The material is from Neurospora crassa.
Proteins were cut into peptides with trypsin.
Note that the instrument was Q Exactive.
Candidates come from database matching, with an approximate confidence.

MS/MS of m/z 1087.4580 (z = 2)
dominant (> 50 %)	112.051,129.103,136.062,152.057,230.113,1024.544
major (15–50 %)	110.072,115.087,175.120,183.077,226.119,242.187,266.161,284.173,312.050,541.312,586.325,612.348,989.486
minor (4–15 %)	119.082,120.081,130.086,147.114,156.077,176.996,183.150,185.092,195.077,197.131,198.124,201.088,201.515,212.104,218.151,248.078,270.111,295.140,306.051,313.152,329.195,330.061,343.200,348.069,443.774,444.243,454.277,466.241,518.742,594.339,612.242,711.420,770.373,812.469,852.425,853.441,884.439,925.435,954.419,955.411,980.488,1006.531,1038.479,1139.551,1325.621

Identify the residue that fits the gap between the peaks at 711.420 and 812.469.
Gap of 101.049 observed, consistent with residue mass 101.048 for threonine (T).

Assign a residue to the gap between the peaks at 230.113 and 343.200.
Between the peaks lies a gap of 113.087, matching leucine or isoleucine (L/I), for which the residue mass is 113.084.

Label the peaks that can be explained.
147.11 y1+, 284.17 y2+, 454.28 y4+, 541.31 y5+, 612.35 y6+, 711.42 y7+, 812.47 y8+, 1024.54 y10+, 230.11 b2+, 343.20 b3+, 586.33 b5+, 129.10 y1-H2O+, 130.09 y1-NH3+, 266.16 y2-H2O+, 594.34 y6-H2O+, 1006.53 y10-H2O+, 212.10 b2-H2O+, 770.37 b7-H3PO4+, 1038.48 precursor-H3PO4++, 110.07 Imm-H

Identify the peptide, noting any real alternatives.
TQIKDS(+79.97)DS(+79.97)DPDTVASGLHK
Certainty: confident, 99%

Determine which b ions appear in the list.
b2, b3 and b5.